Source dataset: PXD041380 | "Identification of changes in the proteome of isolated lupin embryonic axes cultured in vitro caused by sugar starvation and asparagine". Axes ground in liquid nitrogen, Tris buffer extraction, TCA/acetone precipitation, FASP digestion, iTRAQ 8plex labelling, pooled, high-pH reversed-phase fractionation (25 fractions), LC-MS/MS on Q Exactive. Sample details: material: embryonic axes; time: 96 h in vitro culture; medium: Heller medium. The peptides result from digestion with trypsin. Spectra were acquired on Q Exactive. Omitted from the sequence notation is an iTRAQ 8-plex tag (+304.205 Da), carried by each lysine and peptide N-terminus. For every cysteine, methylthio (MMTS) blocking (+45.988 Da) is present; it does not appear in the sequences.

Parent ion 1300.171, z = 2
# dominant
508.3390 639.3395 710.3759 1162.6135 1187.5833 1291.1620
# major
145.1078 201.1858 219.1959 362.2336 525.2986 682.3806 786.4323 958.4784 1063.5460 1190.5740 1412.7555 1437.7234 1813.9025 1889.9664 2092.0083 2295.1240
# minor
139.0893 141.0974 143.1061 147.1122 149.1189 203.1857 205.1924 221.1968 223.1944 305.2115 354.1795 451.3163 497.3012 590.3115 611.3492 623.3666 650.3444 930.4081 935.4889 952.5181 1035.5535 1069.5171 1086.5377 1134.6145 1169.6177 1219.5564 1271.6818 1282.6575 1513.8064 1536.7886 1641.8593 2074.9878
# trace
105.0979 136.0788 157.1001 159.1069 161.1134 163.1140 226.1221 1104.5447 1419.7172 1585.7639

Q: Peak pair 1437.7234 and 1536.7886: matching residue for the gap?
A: Measured gap 99.0652 versus residue mass 99.0684: a match to valine (V).

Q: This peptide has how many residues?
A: Peptide length = 18 residues.

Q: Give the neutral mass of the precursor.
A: That works out to 2598.327 Da: (m/z − 1.00728) × 2.

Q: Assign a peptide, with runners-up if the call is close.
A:
1) GYNAPQQVHITQGDYDGK (99%)

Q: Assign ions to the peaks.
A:
* 508.34 = y2
* 710.38 = b4
* 1291.16 = p-H2O 2+
* 639.34 = b3
* 1187.58 = y8
* 1162.61 = b8
* 1437.72 = y10
* 786.43 = y4
* 1063.55 = b7
* 1412.76 = b10
* 1889.97 = y14
* 2092.01 = b16
* 362.23 = b1
* 1813.90 = b14
* 682.38 = a4
* 958.48 = y6
* 525.30 = b2
* 935.49 = b6
* 451.32 = y1
* 497.30 = a2
* 305.21 = whole tag
* 1282.66 = b9-NH3
* 1086.54 = y7
* 2074.99 = b16-NH3
* 1641.86 = b12
* 1536.79 = y11
* 623.37 = y3
* 650.34 = b9 2+
* 1134.61 = a8
* 1035.55 = a7
* 354.18 = int. PQQ
* 1513.81 = b11
* 611.35 = a3
* 1069.52 = y7-NH3
* 1419.72 = y10-H2O